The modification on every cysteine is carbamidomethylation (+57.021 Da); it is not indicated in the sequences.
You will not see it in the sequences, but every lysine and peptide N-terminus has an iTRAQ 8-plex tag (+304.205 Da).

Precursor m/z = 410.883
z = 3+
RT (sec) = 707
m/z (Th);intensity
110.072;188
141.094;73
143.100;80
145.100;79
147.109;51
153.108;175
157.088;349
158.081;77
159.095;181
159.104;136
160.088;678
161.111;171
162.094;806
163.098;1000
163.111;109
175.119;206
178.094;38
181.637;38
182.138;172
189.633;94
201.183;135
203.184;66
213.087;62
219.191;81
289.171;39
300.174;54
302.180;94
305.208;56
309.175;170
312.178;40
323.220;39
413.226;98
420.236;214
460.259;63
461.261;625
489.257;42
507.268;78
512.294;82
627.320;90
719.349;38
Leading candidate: DSPDVTHR, probability 0.99
Modified residues: only the fixed ones
Chemical formula: C44[13C]7H83N16[15N]O18
Theoretical neutral mass: 1229.6307 Da
Explained intensity: 16%
Source protein: Spectrin beta chain, erythrocytic (SPTB, P11277)
Organism: Homo sapiens
Measured neutral mass: 1229.627 Da
Stretches of unproven order: none
Fragment ions: Imm-H = 110.072, y1 = 175.119, y2 = 312.178, y3 = 413.226, b1 = 420.236, b2-H2O = 489.257, b2 = 507.268, y4 = 512.294, y5 = 627.320, b4 = 719.349

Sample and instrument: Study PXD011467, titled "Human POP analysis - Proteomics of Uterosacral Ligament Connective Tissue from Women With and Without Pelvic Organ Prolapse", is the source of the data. Species: Homo sapiens. Recorded for this sample: material: uterosacral ligament connective tissue. Peptides were produced with trypsin as the protease. The data come from Q Exactive.